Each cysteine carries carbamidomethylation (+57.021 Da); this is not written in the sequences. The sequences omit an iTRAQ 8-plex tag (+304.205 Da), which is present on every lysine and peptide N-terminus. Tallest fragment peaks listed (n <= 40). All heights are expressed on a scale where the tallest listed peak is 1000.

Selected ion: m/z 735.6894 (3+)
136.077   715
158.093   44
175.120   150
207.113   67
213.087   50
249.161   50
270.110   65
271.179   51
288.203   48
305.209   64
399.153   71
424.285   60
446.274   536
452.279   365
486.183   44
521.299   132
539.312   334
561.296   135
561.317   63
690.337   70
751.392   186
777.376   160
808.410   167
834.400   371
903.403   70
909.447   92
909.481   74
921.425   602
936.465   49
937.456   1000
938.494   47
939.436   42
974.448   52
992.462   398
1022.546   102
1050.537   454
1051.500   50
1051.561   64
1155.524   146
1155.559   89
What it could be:
1. FSPDGELYASGSEDGTLR, very strong
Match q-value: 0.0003
Protein's organism: Felis catus
Observed mass: 2204.046 Da
Stretches of unproven order: P3-D4, G15-T16
Fragment assignments: 136.077 -> imm. Y, 158.093 -> y(1)-NH3, 175.120 -> y(1), 213.087 -> int. PD, 270.110 -> int. PDG, 271.179 -> y(2)-NH3, 288.203 -> y(2), 399.153 -> int. PDGE, 424.285 -> a(1), 446.274 -> y(4), 452.279 -> b(1), 521.299 -> b(2)-H2O, 539.312 -> b(2), 561.296 -> y(5), 690.337 -> y(6), 751.392 -> b(4), 777.376 -> y(7), 808.410 -> b(5), 834.400 -> y(8), 903.403 -> y(9)-H2O, 921.425 -> y(9), 937.456 -> b(6), 974.448 -> y(10)-H2O, 992.462 -> y(10), 1022.546 -> a(7), 1050.537 -> b(7), 1155.524 -> y(11)

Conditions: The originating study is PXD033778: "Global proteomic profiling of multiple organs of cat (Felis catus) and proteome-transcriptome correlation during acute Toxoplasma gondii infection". The sample material stems from Felis catus. Experimental condition: time: 7 days post-infection. The proteins underwent trypsin digestion. The data come from TripleTOF 5600.